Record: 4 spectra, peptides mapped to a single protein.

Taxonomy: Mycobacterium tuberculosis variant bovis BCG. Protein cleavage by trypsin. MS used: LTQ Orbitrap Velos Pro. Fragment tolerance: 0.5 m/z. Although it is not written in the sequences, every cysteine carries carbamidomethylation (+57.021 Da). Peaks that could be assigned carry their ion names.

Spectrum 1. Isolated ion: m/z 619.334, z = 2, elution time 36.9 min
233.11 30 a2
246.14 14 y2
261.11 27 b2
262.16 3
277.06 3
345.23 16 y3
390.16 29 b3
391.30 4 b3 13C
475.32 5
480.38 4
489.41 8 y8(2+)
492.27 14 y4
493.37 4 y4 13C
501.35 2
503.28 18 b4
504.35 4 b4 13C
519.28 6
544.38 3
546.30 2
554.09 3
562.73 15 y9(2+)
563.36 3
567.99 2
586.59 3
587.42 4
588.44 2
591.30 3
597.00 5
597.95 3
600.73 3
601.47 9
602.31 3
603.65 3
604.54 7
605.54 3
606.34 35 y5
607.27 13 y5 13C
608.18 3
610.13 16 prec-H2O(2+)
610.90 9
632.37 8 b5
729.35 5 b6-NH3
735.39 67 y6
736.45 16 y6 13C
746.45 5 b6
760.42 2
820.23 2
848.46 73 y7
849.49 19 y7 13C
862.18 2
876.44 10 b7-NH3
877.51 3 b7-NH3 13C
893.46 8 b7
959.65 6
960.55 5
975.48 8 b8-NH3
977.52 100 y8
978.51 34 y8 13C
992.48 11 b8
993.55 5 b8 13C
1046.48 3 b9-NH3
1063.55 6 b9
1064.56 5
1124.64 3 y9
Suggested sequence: LFELENFVAR
Confidence: 0.99
Competing matches: none

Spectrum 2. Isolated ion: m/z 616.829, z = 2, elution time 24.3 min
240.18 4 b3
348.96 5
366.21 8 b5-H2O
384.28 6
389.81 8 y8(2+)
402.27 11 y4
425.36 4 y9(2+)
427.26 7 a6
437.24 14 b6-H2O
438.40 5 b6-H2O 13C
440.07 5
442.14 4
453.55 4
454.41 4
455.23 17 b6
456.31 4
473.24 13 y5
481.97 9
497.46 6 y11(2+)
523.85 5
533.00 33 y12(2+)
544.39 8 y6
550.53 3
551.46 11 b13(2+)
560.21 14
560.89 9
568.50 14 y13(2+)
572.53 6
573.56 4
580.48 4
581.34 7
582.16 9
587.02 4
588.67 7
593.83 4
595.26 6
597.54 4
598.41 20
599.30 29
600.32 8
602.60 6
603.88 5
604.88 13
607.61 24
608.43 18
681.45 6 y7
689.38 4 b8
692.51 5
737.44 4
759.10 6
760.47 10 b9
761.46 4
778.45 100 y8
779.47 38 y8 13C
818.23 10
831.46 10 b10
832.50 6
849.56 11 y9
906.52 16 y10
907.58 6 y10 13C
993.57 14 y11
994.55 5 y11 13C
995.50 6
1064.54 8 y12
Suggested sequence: PAASGAPHAAGGRL
Confidence: 0.99
Competing matches: none

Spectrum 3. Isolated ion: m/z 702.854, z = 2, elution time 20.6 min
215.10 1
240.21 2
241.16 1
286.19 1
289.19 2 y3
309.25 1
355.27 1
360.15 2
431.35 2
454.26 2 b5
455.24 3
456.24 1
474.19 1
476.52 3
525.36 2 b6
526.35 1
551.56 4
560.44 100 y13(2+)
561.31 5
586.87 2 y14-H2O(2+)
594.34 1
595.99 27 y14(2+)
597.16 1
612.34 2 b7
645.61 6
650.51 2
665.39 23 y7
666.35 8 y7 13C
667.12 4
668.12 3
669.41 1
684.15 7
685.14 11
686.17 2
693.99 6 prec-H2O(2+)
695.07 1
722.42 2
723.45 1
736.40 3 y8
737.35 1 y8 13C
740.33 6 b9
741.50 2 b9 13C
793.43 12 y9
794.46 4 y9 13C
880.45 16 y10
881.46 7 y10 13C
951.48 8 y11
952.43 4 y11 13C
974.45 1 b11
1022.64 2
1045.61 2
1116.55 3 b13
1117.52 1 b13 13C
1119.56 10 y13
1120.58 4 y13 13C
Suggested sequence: DVAPAASGAPHAAGGR
Confidence: 0.99
Competing matches: none

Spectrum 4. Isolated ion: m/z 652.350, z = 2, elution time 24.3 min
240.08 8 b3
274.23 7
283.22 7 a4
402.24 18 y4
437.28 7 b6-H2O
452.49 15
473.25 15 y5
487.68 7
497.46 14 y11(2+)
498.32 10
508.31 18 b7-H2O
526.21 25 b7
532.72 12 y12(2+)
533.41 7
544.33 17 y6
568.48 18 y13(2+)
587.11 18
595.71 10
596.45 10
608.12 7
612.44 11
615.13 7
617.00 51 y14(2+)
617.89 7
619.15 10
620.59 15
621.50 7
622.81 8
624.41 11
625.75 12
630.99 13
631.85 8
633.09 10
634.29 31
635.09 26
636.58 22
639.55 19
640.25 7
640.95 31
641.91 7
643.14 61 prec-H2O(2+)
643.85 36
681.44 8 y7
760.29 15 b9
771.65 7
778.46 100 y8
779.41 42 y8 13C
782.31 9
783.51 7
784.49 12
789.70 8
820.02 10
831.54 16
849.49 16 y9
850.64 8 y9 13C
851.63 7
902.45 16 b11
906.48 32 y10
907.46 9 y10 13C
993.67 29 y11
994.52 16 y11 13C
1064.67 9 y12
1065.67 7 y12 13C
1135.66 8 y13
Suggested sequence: APAASGAPHAAGGRL
Confidence: 0.99
Competing matches: none

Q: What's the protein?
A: Bacterioferritin BfrB (bfrB, P9WNE5).

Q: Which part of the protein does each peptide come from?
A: LFELENFVAR (153-162), DVAPAASGAPHAAGGR (165-180), APAASGAPHAAGGRL (167-181), PAASGAPHAAGGRL (168-181).

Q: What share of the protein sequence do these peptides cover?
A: They cover 15% of the protein, 27 of its 181 residues.